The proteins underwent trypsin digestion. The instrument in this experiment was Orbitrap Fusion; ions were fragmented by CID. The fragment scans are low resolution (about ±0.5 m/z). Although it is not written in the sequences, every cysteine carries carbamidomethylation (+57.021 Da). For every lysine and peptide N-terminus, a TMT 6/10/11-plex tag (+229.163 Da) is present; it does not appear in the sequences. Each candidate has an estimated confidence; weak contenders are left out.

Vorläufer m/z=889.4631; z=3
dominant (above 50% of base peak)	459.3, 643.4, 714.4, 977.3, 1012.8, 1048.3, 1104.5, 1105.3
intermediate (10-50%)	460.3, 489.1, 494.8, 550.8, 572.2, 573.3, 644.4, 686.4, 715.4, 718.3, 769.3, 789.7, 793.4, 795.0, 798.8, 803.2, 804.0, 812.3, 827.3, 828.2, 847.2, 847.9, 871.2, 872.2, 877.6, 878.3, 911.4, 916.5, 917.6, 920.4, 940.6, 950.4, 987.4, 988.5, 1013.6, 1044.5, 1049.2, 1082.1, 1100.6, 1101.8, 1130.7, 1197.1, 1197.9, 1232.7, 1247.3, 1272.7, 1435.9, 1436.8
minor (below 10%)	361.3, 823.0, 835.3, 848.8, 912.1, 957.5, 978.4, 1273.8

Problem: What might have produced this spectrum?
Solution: LEDVTEALGDYTSSEIAAINAVR
Match probability: 0.99

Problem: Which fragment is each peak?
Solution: 459.3 [y_4], 460.3 [y_4 13C], 572.2 [y_5], 573.3 [y_5 13C], 643.4 [y_6], 644.4 [y_6 13C], 686.4 [b_4], 714.4 [y_7], 715.4 [y_7 13C], 718.3 [b_11++], 769.3 [b_12++], 812.3 [b_13++], 911.4 [b_15-H2O++], 916.5 [b_6], 917.6 [b_6 13C], 920.4 [b_15++], 940.6 [y_18++], 977.3 [b_16++], 987.4 [b_7], 988.5 [b_7 13C], 1012.8 [b_17++], 1048.3 [b_18++], 1100.6 [b_8], 1104.5 [b_19++], 1130.7 [y_11], 1197.1 [b_21++], 1272.7 [b_10], 1273.8 [b_10 13C]

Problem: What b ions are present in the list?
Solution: b4, b6, b7, b8, b10, b11, b12, b13, b15, b16, b17, b18, b19 and b21.